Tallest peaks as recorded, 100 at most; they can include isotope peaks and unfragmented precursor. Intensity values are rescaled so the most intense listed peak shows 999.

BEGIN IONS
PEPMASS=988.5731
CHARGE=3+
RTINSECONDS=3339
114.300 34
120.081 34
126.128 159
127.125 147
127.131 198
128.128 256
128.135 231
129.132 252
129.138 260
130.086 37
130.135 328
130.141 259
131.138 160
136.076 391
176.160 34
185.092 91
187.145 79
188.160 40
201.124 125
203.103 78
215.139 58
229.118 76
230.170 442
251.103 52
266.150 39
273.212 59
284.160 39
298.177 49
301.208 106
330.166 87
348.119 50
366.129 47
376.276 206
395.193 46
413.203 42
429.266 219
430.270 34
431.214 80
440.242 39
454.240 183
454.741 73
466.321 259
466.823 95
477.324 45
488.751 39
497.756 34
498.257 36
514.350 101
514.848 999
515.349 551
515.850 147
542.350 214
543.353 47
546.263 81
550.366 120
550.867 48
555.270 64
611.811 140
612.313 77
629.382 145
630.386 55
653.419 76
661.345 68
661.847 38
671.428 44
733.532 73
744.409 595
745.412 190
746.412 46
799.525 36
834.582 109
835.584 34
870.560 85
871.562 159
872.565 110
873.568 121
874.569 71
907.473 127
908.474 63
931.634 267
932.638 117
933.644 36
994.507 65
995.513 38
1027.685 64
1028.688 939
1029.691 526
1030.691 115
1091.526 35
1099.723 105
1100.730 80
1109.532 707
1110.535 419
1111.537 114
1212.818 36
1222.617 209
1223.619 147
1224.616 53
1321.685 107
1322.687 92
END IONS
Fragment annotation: 126.128 (tag reporter), 127.125 (tag reporter), 127.131 (tag reporter), 128.128 (tag reporter), 128.135 (tag reporter), 129.132 (tag reporter), 129.138 (tag reporter), 130.135 (tag reporter), 130.141 (tag reporter), 131.138 (tag reporter), 136.076 (immonium Y), 185.092 (TT-H2O internal), 187.145 (TL-CO internal), 201.124 (LS internal), 203.103 (TT internal), 215.139 (TL internal), 229.118 (DI internal), 230.170 (tag ion), 251.103 (YS internal), 266.150 (APP internal), 273.212 (a1), 301.208 (b1), 330.166 (TLD internal), 348.119 (SDY-H2O internal), 366.129 (SDY internal), 376.276 (y1), 429.266 (b2), 430.270 (b2 M+1), 431.214 (TTLD internal), 466.321 (y4²⁺), 466.823 (y4²⁺ M+1), 514.848 (y5²⁺), 515.349 (y5²⁺ M+1), 515.850 (y5²⁺ M+2), 542.350 (b3), 543.353 (b3 M+1), 550.366 (y6²⁺), 550.867 (y6²⁺ M+1), 629.382 (b4), 630.386 (b4 M+1), 653.419 (PPTK[+229.1629] internal), 733.532 (y2), 744.409 (b5), 745.412 (b5 M+1), 746.412 (b5 M+2), 834.582 (y3), 835.584 (y3 M+1), 907.473 (b6), 908.474 (b6 M+1), 931.634 (y4), 932.638 (y4 M+1), 933.644 (y4 M+2), 994.507 (b7), 995.513 (b7 M+1), 1028.688 (y5), 1029.691 (y5 M+1), 1030.691 (y5 M+2), 1091.526 (b8-H2O), 1099.723 (y6), 1100.730 (y6 M+1), 1109.532 (b8), 1110.535 (b8 M+1), 1111.537 (b8 M+2), 1212.818 (y7), 1222.617 (b9), 1223.619 (b9 M+1), 1224.616 (b9 M+2), 1321.685 (b10), 1322.687 (b10 M+1)
Best candidate: [+229.1629]-AQLSDYSDIVTTLDLAPPTK[+229.1629]K[+229.1629]
Probability: 0.99
Competing matches: none
Modified residues: a TMT 6/10/11-plex tag on the N-terminus, a TMT 6/10/11-plex tag on K20 and a TMT 6/10/11-plex tag on K21
Mass error: +4.7 ppm
Explained intensity: 86%
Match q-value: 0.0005
Source protein: Double-strand-break repair protein rad21 homolog (Rad21, Q61550)
Protein positions: 339-359
Taxon: Mus musculus
Measured neutral mass: 2962.697 Da

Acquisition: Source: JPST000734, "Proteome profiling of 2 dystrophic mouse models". The sample was prepared from Mus musculus. Sample details: strain: C57BL/6 background; material: tibialis anterior muscle; health: mixed: healthy and Duchenne muscular dystrophy models; time: 80 weeks of age; multiplexed genotypes: wild type, mdx, mdx52 (3 mice each); fraction: IEF fraction 45. The proteins were cleaved with trypsin. Run on Q Exactive, fragmented with HCD.